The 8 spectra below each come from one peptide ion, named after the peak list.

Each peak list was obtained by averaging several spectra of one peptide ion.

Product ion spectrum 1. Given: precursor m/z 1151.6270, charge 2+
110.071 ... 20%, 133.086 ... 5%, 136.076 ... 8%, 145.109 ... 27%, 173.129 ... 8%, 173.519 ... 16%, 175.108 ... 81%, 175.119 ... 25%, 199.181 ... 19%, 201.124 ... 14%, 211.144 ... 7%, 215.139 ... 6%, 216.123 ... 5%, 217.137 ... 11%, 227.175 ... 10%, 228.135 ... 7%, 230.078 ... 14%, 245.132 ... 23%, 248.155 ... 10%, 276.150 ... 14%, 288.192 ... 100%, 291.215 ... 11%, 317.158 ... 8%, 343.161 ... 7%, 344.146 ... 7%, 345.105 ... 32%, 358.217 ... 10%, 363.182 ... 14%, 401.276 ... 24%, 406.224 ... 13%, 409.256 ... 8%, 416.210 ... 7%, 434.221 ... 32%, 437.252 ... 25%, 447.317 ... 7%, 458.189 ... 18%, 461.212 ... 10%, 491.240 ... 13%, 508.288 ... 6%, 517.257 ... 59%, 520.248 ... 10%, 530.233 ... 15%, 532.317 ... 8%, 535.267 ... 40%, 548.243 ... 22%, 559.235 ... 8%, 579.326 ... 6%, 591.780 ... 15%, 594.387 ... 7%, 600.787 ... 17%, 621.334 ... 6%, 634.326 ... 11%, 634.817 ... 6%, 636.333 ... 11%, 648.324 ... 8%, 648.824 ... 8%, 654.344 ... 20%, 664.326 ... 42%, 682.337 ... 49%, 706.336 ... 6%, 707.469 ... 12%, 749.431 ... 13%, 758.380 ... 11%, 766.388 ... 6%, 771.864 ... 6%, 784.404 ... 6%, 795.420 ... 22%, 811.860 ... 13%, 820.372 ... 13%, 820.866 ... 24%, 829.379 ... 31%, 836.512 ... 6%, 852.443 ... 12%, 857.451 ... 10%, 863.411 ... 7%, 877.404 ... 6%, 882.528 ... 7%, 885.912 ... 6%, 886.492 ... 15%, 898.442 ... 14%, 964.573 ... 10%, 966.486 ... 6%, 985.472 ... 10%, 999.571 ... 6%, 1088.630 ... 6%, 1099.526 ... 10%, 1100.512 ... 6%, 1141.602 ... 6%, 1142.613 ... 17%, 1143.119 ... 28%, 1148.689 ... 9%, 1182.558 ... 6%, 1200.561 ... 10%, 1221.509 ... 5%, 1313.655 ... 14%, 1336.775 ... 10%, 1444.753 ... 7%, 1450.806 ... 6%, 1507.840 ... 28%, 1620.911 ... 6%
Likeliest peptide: [iTRAQ4plex]-MSATFIGNSTAIQELFK[iTRAQ4plex]R
P(correct): 0.99
Fragment ions:
175.119	y1
447.317	y2
594.387	y3
707.469	y4
836.512	y5
964.573	y6
1148.689	y8
1336.775	y10
1450.806	y11
1507.840	y12
1620.911	y13
276.150	b1
363.182	b2
434.221	b3
535.267	b4
682.337	b5
795.420	b6
852.443	b7
966.486	b8
416.210	b3-H2O
517.257	b4-H2O
664.326	b5-H2O
248.155	a1
406.224	a3
654.344	a5
1142.613	precursor-H2O^2+
1143.119	precursor-NH3^2+
145.109	cleaved tag

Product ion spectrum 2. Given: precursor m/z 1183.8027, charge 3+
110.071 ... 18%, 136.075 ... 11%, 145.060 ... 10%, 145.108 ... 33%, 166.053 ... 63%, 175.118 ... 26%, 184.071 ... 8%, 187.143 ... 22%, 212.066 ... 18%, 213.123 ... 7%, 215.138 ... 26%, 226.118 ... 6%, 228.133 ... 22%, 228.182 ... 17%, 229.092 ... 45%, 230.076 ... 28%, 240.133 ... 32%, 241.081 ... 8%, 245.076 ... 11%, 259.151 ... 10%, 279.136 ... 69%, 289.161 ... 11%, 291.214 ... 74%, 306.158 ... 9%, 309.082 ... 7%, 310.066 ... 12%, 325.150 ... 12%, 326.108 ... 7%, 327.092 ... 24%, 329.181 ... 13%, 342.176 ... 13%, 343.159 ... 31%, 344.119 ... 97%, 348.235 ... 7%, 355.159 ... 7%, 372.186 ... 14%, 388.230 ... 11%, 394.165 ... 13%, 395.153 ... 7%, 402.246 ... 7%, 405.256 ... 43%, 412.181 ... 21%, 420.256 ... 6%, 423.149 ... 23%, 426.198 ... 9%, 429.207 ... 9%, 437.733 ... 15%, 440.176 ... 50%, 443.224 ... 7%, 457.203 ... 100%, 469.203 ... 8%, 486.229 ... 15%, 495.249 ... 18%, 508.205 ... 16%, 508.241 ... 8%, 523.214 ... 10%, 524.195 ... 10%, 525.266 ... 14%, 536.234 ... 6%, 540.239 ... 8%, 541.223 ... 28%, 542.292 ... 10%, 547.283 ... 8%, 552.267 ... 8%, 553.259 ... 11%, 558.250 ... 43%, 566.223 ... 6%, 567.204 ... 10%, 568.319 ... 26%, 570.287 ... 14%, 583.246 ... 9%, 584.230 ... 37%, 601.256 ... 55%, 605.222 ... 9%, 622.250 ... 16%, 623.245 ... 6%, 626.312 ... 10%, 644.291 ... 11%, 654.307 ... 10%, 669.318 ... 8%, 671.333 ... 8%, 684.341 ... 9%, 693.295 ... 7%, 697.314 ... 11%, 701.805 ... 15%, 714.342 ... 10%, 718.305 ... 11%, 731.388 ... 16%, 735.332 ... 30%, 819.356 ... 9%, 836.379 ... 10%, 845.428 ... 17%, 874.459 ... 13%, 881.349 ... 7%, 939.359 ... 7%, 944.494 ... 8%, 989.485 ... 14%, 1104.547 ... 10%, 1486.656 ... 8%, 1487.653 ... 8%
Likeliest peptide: [iTRAQ4plex]-NNK[iTRAQ4plex]NDDNS[Phospho]DDEDDDEEEDEVNYYNK[iTRAQ4plex]
P(correct): 0.99
Fragment ions:
291.214	y1
405.256	y2
568.319	y3
731.388	y4
845.428	y5
944.494	y6
259.151	b1
874.459	b5
437.733	b5^2+
989.485	b6
495.249	b6^2+
552.267	b7^2+
388.230	y2-NH3
644.291	b9-H3PO4^2+
701.805	b10-H3PO4^2+
881.349	b13-H3PO4^2+
136.075	imm(Y)
145.108	cleaved tag

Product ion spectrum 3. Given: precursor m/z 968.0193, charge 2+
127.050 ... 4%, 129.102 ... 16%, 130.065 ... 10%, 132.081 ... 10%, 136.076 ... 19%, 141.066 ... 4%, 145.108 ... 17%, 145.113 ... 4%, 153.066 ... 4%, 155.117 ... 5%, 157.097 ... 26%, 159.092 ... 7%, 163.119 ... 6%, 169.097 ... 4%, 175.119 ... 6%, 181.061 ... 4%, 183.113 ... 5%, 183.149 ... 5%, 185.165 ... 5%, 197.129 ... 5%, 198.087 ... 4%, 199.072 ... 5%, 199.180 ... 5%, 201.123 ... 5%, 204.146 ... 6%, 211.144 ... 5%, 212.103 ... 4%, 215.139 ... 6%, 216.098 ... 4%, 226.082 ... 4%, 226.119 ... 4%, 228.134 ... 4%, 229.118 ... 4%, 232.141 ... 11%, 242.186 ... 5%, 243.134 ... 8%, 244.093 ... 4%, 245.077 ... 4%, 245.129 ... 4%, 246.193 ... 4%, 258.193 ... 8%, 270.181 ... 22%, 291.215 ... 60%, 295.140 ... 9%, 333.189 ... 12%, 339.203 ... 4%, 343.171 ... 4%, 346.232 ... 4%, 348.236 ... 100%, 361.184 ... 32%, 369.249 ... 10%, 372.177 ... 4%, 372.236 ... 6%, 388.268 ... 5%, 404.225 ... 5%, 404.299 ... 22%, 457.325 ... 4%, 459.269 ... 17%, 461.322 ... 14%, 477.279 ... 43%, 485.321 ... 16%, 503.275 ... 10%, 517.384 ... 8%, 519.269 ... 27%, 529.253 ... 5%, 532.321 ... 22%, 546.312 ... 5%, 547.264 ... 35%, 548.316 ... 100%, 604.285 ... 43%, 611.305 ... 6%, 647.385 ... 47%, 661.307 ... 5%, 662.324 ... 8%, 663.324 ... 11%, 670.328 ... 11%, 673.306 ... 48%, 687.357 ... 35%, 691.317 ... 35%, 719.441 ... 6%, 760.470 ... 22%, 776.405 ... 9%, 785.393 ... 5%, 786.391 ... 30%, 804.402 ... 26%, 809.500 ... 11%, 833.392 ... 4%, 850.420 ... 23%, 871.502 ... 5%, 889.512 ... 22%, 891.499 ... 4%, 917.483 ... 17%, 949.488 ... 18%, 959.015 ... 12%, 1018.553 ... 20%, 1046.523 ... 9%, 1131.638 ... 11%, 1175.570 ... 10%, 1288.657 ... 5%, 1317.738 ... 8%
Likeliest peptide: [iTRAQ4plex]-SEWGSLLEELVAEGK[iTRAQ4plex]
P(correct): 0.99
Fragment ions:
291.215	y1
348.236	y2
477.279	y3
548.316	y4
647.385	y5
760.470	y6
889.512	y7
1018.553	y8
1131.638	y9
232.141	b1
361.184	b2
547.264	b3
604.285	b4
691.317	b5
804.402	b6
917.483	b7
1046.523	b8
1175.570	b9
1288.657	b10
459.269	y3-H2O
871.502	y7-H2O
343.171	b2-H2O
529.253	b3-H2O
673.306	b5-H2O
786.391	b6-H2O
204.146	a1
333.189	a2
519.269	a3
663.324	a5
776.405	a6
959.015	precursor-H2O^2+
183.113	internal SL-H2O
201.123	internal SL
215.139	internal LE-CO
243.134	internal LE
372.177	internal LEE
159.092	imm(W)
145.108	cleaved tag

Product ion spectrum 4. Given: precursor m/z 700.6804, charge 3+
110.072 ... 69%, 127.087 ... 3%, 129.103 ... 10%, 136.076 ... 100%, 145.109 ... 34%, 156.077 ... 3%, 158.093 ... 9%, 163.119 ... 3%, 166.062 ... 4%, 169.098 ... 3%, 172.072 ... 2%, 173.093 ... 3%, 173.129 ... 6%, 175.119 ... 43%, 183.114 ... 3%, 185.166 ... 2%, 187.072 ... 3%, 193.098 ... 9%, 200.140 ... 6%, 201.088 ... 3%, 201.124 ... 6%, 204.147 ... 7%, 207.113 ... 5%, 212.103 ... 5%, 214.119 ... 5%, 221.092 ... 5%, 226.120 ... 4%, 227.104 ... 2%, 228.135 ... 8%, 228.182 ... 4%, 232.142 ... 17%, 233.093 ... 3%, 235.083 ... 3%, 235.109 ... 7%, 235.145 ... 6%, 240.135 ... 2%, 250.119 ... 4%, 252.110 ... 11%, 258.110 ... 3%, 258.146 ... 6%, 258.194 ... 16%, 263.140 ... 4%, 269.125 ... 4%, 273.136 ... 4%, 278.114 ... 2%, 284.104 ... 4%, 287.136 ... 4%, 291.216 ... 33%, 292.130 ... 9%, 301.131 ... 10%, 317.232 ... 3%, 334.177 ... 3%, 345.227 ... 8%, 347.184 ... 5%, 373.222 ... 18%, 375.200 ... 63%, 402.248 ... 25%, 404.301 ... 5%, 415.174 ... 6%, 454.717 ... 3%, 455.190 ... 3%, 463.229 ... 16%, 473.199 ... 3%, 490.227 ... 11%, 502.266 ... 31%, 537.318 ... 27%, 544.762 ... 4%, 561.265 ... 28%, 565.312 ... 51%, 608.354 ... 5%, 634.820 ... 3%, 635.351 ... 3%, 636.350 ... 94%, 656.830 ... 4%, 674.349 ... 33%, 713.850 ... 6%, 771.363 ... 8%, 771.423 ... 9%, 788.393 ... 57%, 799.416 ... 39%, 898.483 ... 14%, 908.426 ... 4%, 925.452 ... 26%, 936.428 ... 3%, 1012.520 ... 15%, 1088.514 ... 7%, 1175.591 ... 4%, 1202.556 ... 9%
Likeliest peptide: [iTRAQ4plex]-SLGYAYVNYHNLADAER
P(correct): 0.99
Fragment ions:
175.119	y1
375.200	y3
490.227	y4
561.265	y5
674.349	y6
788.393	y7
925.452	y8
463.229	y8^2+
1088.514	y9
544.762	y9^2+
1202.556	y10
232.142	b1
345.227	b2
402.248	b3
565.312	b4
636.350	b5
799.416	b6
898.483	b7
1012.520	b8
1175.591	b9
656.830	b10^2+
713.850	b11^2+
158.093	y1-NH3
287.136	y2-NH3
473.199	y4-NH3
771.363	y7-NH3
908.426	y8-NH3
454.717	y8-NH3^2+
204.147	a1
317.232	a2
537.318	a4
608.354	a5
771.423	a6
173.093	internal AE-CO
187.072	internal AD
193.098	internal GY-CO
200.140	internal NL-CO
201.088	internal AE
207.113	internal YA-CO
214.119	internal VN
221.092	internal GY
228.135	internal NL
235.109	internal YA
235.145	internal YV-CO
250.119	internal NY-CO
252.110	internal HN
258.110	internal ADA
263.140	internal YV
273.136	internal YH-CO
278.114	internal NY
292.130	internal GYA
301.131	internal YH
334.177	internal LGY
415.174	internal NYH
455.190	internal GYAY
110.072	imm(H)
136.076	imm(Y)
145.109	cleaved tag

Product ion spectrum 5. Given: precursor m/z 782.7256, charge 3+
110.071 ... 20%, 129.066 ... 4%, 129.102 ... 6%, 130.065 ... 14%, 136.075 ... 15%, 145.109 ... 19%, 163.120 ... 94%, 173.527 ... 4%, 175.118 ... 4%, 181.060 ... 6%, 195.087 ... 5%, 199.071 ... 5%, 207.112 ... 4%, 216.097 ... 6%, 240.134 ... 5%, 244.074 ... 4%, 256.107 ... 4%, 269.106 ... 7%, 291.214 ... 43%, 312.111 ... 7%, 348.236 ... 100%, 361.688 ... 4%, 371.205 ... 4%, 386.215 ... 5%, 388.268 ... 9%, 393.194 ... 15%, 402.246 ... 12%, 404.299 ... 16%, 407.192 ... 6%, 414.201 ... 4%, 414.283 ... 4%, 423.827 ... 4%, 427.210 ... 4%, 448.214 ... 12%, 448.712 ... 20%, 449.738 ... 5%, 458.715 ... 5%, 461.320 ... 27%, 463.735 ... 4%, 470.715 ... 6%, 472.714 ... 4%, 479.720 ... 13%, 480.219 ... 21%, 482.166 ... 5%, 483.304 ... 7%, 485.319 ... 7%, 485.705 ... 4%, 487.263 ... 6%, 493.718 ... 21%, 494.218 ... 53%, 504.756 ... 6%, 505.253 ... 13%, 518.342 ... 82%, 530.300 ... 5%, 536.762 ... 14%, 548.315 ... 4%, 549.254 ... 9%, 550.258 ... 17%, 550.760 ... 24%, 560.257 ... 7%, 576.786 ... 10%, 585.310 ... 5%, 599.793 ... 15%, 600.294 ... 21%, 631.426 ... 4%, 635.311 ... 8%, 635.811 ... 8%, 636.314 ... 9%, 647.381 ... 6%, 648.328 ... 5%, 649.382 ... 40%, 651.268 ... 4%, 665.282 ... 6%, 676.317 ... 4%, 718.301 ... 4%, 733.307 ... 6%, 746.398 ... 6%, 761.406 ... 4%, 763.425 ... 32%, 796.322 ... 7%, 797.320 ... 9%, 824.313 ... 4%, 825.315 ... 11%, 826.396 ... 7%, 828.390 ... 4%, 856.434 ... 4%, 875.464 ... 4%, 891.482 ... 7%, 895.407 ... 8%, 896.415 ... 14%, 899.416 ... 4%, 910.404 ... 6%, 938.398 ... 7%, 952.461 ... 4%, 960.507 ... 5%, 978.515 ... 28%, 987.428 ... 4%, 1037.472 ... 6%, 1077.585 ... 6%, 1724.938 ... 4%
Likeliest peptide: [iTRAQ4plex]-MVGS[Phospho]LNC[Carbamidomethyl]IVAVSQNMGIGK[iTRAQ4plex]
P(correct): 0.99
Fragment ions:
291.214	y1
348.236	y2
461.320	y3
518.342	y4
649.382	y5
763.425	y6
891.482	y7
978.515	y8
1077.585	y9
746.398	y6-NH3
960.507	y8-H2O
145.109	cleaved tag

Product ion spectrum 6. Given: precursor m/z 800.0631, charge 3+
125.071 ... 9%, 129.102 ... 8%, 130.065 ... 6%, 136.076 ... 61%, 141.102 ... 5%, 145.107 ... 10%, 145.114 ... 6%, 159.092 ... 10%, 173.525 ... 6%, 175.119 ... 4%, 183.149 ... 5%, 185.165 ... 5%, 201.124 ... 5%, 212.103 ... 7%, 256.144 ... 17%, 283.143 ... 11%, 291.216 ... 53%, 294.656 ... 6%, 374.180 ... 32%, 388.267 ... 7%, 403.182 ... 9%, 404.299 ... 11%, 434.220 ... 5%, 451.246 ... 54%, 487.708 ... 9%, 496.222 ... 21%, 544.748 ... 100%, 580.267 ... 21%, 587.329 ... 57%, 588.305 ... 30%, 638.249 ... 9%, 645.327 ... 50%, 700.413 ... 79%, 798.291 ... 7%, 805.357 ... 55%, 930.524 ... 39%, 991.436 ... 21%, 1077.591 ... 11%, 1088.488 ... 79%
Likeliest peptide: [iTRAQ4plex]-NDIVLVMFYAPWC[Carbamidomethyl]GHC[Carbamidomethyl]K[iTRAQ4plex]
P(correct): 0.99
Fragment ions:
291.216	y1
451.246	y2
588.305	y3
294.656	y3^2+
645.327	y4
805.357	y5
403.182	y5^2+
991.436	y6
496.222	y6^2+
1088.488	y7
544.748	y7^2+
580.267	y8^2+
374.180	b2
434.220	y2-NH3
487.708	y6-NH3^2+
638.249	internal PWC[Carbamidomethyl]GH
798.291	internal PWC[Carbamidomethyl]GHC[Carbamidomethyl]
136.076	imm(Y)
159.092	imm(W)
145.107	cleaved tag

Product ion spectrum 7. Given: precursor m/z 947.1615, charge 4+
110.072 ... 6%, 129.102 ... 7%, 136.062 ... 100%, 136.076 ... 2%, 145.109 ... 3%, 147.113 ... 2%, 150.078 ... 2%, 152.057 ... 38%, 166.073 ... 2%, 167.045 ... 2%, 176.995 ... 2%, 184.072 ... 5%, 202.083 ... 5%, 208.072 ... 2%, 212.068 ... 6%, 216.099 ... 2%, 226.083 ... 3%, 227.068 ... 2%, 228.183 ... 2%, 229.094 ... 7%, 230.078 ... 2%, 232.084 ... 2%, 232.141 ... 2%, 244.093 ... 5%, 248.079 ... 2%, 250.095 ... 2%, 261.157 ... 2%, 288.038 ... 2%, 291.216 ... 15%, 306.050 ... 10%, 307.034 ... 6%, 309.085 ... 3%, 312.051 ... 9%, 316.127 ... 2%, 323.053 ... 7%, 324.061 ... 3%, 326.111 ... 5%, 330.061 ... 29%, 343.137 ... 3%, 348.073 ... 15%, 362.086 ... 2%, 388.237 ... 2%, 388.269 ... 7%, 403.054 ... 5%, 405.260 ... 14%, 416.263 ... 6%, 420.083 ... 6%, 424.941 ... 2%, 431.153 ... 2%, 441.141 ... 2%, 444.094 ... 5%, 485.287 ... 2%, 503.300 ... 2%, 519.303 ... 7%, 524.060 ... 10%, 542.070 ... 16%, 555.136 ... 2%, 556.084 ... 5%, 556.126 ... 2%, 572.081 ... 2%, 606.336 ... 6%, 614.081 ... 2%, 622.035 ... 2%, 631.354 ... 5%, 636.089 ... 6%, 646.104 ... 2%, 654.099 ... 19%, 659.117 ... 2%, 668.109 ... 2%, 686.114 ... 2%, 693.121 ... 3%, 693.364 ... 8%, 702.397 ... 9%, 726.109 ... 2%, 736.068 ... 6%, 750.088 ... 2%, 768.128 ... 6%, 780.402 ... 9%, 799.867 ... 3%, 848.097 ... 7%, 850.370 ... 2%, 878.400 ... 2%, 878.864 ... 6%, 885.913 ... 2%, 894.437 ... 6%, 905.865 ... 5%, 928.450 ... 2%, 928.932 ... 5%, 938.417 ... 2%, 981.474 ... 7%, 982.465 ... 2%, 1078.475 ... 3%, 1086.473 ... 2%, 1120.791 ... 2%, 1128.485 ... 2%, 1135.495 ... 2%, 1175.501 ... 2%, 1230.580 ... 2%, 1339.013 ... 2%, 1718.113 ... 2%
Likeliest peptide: [iTRAQ4plex]-SALSQASNNNTNDHM[Oxidation]SSSNNNNNNNSNSSSNNK[iTRAQ4plex]
P(correct): 0.90
Fragment ions:
291.216	y1
405.260	y2
519.303	y3
606.336	y4
693.364	y5
780.402	y6
894.437	y7
981.474	y8
232.141	b1
416.263	b3
503.300	b4
631.354	b5
702.397	b6
799.867	b14^2+
388.237	y2-NH3
1078.475	y9-NH3
485.287	b4-H2O
388.269	a3
316.127	internal SNN
343.137	internal NNN
110.072	imm(H)
145.109	cleaved tag
982.465	y8 M+1

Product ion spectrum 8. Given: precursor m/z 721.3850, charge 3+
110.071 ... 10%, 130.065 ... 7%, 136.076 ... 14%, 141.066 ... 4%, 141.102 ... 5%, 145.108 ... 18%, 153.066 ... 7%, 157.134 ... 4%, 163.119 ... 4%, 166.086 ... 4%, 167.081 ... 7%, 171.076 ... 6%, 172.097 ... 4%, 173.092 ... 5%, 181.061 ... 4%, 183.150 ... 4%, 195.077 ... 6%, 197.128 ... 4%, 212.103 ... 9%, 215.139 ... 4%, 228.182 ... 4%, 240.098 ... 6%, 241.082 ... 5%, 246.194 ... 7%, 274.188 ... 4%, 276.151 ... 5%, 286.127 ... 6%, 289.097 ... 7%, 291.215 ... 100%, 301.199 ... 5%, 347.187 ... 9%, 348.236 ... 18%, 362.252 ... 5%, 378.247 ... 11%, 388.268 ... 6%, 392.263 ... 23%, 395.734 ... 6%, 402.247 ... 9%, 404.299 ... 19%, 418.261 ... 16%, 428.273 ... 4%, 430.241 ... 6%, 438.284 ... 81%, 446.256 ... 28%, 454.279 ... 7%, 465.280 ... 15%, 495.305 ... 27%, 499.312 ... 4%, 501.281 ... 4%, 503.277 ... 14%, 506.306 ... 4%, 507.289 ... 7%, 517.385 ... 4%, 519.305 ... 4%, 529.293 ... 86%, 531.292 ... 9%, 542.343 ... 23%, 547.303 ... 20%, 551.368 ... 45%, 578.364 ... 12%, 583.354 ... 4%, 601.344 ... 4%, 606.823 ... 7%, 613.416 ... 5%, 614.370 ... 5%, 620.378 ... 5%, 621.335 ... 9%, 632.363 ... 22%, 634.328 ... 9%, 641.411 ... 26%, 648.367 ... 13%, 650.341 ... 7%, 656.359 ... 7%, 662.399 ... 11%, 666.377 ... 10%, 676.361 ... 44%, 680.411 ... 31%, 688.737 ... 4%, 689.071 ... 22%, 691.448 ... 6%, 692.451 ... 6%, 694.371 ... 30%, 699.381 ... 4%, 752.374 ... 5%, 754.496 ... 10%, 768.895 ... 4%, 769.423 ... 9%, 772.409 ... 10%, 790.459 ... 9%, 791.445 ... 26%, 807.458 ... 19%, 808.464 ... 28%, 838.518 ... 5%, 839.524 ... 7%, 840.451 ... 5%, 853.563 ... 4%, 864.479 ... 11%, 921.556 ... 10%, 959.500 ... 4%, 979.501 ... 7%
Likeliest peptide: [iTRAQ4plex]-MSSTFIGNSTAIQELFK[iTRAQ4plex]
P(correct): 0.99
Fragment ions:
291.215	y1
438.284	y2
551.368	y3
680.411	y4
808.464	y5
921.556	y6
676.361	y11^2+
276.151	b1
274.188	y1-NH3
662.399	y4-H2O
790.459	y5-H2O
791.445	y5-NH3
395.734	y5-H2O^2+
145.108	cleaved tag

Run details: This sample is of Plasmodium falciparum origin. Precursor fragmentation: HCD.